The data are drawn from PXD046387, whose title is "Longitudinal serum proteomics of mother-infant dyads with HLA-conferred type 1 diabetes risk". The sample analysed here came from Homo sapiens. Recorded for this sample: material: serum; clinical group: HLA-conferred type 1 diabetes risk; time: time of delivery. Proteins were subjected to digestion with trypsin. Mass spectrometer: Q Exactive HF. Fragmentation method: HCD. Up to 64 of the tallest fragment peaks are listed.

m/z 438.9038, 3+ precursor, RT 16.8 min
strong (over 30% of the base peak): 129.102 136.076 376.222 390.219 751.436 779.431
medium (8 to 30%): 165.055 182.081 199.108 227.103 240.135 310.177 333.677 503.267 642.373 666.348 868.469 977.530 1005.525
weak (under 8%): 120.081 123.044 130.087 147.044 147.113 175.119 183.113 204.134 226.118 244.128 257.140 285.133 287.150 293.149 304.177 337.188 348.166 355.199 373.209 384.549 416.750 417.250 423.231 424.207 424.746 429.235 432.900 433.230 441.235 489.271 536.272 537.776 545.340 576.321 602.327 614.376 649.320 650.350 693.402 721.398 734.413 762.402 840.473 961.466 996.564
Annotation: 120.081 = F immonium | 136.076 = Y immonium | 182.081 = y(1) | 199.108 = internal-PE-CO | 226.118 = internal-PAG | 227.103 = internal-PE | 257.140 = a(2) | 285.133 = b(2) | 293.149 = y(2)-NH3 | 304.177 = internal-FR | 310.177 = y(2) | 333.677 = b(6)^2 | 337.188 = internal-PEK-H2O | 355.199 = internal-PEK | 390.219 = b(7)^2 | 424.207 = b(3)-NH3 | 432.900 = parent-H2O^3 | 433.230 = parent-NH3^3 | 441.235 = b(3) | 503.267 = b(9)^2 | 536.272 = y(4) | 649.320 = b(6)-NH3 | 666.348 = b(6) | 751.436 = a(7) | 762.402 = b(7)-NH3 | 779.431 = b(7) | 977.530 = a(9) | 1005.525 = b(9)
Sequences that fit:
* HFRPAGLPEKY (0.99)
Mods: none
Elemental formula: C62H91N17O15
Calculated monoisotopic mass: 1313.6881 Da
Cleavages seen: 6 of 10
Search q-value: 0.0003
Precursor neutral mass: 1313.690 Da
Specificity: one end was not made by the enzyme